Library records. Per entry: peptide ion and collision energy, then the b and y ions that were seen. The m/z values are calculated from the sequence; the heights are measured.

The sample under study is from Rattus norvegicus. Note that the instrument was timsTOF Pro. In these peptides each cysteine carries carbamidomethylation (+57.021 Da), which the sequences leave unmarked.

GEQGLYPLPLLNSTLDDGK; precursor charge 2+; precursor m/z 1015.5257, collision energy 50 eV
648.299,100 b6;
962.479,56 y9;
434.188,43 y4;
485.235,37 b5;
849.395,31 y8;
1295.699,31 b12;
1382.753,28 y13;
1172.616,24 y11;
648.320,22 y6;
1382.731,13 b13;
858.436,6 b8

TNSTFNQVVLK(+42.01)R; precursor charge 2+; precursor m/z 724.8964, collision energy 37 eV
458.309,100 y3;
557.377,86 y4;
784.504,82 y6;
1045.615,58 y8;
898.547,53 y7;
345.224,53 y2;
656.445,53 y5;
216.098,44 b2;
551.246,41 b5;
665.289,40 b6;
1274.674,38 b11;
793.348,30 b7;
1146.663,29 y9;
303.130,26 b3;
991.484,22 b9;
892.416,21 b8;
1233.695,17 y10

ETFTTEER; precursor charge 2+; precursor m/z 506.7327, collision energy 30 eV
635.299,100 y5;
782.368,61 y6;
534.252,51 y4;
304.162,15 y2;
433.204,13 y3;
883.416,9 y7;
378.166,9 b3;
231.098,6 b2;
479.214,3 b4

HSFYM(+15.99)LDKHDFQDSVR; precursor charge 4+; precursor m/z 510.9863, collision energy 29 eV
680.336,100 y11++;
361.219,75 y3;
623.794,53 y10++;
866.400,53 y7;
645.782,50 b10++;
604.305,47 y5;
372.167,43 b3;
719.316,39 b11++;
840.859,36 b13++;
476.246,34 y4;
502.233,33 y8++;
795.349,32 b6;
341.636,31 b5++;
682.265,31 b5;
225.098,28 b2;
535.230,28 b4;
910.376,27 b7;
751.373,25 y6;
835.386,25 y13++;
1003.459,24 y8;
588.269,7 b9++

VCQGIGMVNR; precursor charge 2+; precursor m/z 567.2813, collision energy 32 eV
874.456,100 y8;
746.398,76 y7;
445.186,41 b4;
689.376,39 y6;
388.230,35 y3;
576.292,32 y5;
1034.487,30 y9;
388.165,29 b3;
845.401,5 b8

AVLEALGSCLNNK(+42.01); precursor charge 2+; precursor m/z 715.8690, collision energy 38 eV
484.277,100 b5;
1147.541,84 y10;
530.293,82 y4;
303.166,71 y2;
947.461,69 y8;
284.197,67 b3;
413.239,65 b4;
597.361,60 b6;
690.324,59 y5;
417.209,56 y3;
654.382,55 b7;
1018.499,53 y9;
777.356,45 y6;
741.414,42 b8;
1128.572,38 b11;
1260.625,36 y11;
1014.529,34 b10;
834.377,31 y7;
901.445,16 b9

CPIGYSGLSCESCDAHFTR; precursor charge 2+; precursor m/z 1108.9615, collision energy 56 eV
371.175,100 b3;
428.196,67 b4;
276.167,63 y2;
678.292,51 b6;
631.331,50 y5;
423.235,45 y3;
746.358,43 y6;
591.260,37 b5;
1282.494,37 y10;
1224.502,35 b11;
1539.631,34 y13;
906.389,30 y7;
848.397,26 b8;
993.421,17 y8;
1122.463,6 y9